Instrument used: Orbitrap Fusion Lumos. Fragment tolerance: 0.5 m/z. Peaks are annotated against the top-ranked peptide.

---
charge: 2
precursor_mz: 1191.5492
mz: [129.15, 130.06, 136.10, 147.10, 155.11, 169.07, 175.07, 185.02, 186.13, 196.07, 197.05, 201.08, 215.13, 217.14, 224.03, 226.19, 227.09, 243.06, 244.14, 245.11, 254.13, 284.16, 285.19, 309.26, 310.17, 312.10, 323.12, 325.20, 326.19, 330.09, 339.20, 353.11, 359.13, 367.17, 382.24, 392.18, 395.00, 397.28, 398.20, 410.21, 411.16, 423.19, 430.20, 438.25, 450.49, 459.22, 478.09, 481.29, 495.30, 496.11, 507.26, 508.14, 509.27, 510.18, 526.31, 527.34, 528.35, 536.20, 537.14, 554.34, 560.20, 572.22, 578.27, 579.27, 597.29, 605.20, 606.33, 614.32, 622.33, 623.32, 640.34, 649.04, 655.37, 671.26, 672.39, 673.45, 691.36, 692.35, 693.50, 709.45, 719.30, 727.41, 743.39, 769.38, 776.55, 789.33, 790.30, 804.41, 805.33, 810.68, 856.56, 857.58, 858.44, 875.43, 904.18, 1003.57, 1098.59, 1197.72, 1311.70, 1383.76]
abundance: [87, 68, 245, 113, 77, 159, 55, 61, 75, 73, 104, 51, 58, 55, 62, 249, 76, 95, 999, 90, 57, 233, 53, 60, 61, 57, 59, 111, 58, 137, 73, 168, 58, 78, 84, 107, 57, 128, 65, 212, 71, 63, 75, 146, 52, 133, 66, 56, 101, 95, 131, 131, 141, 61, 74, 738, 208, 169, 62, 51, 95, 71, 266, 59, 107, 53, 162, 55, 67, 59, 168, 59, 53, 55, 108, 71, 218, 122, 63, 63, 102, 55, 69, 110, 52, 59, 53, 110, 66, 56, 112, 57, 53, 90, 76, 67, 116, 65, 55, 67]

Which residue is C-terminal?
Lysine (K).

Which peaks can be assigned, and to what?
129.15 -> y1-18; 147.10 -> y1; 226.19 -> y2-18; 244.14 -> y2; 359.13 -> y3; 430.20 -> y4; 509.27 -> y5-18; 527.34 -> y5; 528.35 -> y5 iso1; 536.20 -> b5-98; 537.14 -> b5-98 iso1; 622.33 -> y6-18; 640.34 -> y6; 769.38 -> y7; 789.33 -> b8-98; 1098.59 -> y10; 1197.72 -> y11; 1311.70 -> y12

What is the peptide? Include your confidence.
  LS(ph)S(ph)GEGPVLANVSELELPADPK [probable, 90%]

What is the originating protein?
Fibroblast growth factor receptor 3 (Fgfr3, Q61851), residues 437 to 458.